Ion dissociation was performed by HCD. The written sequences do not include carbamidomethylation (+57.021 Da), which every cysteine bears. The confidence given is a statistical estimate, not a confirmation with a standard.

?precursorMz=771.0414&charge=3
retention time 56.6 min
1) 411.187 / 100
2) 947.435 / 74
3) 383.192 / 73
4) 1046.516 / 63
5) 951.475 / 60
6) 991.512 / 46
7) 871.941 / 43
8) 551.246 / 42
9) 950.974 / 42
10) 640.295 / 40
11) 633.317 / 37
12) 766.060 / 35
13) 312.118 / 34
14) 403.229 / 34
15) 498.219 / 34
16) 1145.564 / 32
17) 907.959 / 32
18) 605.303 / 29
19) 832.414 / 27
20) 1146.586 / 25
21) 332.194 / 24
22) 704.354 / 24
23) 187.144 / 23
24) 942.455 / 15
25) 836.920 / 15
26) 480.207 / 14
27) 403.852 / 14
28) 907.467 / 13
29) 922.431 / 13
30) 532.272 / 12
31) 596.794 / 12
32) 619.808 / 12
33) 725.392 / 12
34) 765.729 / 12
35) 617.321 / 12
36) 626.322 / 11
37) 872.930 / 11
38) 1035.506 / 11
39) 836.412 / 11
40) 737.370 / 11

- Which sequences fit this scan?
  [Gln->pyro-Glu]-QEAVSAAGAAAQQVVDQATEAGQK (99%)

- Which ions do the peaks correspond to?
    411.187 b4
  947.435 y9
  383.192 a4
  1046.516 y10
  951.475 y20²⁺ M+1
  991.512 y21-H2O²⁺
  871.941 y18²⁺
  551.246 b6-H2O
  950.974 y20²⁺
  640.295 b7
  633.317 y6
  312.118 b3
  403.229 y4
  498.219 b5
  1145.564 y11
  832.414 y8
  332.194 y3
  704.354 y7
  942.455 y20-NH3²⁺
  836.920 y17²⁺ M+1
  480.207 b5-H2O
  907.467 y19²⁺
  532.272 y5
  836.412 y17²⁺

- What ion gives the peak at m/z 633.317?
  m/z 633.317, ion y6, the last 6 residues (TEAGQK), charge 1+.